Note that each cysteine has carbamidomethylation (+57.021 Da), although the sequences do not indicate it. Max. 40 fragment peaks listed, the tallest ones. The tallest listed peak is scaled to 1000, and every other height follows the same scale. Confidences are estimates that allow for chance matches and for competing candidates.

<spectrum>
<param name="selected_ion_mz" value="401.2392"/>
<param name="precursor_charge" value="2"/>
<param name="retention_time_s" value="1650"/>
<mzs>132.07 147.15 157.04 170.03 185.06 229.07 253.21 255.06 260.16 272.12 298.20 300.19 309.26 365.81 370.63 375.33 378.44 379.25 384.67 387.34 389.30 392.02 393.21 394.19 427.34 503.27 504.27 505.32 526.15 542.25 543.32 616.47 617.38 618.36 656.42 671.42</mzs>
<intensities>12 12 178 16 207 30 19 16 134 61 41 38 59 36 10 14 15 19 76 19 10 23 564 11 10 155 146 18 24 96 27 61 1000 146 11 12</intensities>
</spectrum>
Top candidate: ALIEDIK
Match probability: 99%
Bond coverage: 4 of 6 | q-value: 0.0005 | Measured neutral mass: 800.464 Da | Residues the ladder does not order: E4-D5, I6-K7
Ion assignments:
a2+ 157.04
b2+ 185.06
y2+ 260.16
b3+ 298.20
y5-H2O++ 300.19
y5++ 309.26
y6++ 365.81
prec-NH3++ 393.21
y4+ 504.27
y4+ M+1 505.32
b5+ 542.25
b5+ M+1 543.32
y5+ 617.38
y5+ M+1 618.36

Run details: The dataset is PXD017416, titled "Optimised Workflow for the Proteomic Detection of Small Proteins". Derived from Bacillus subtilis subsp. subtilis str. 168. Sample details: strain: 168 trp+; material: cells (intracellular proteins); extract: Lys-C digest; method: LTQ Orbitrap Elite, CID. MS2 fragmentation method: CID. The fragment scans are low resolution (about ±0.5 m/z).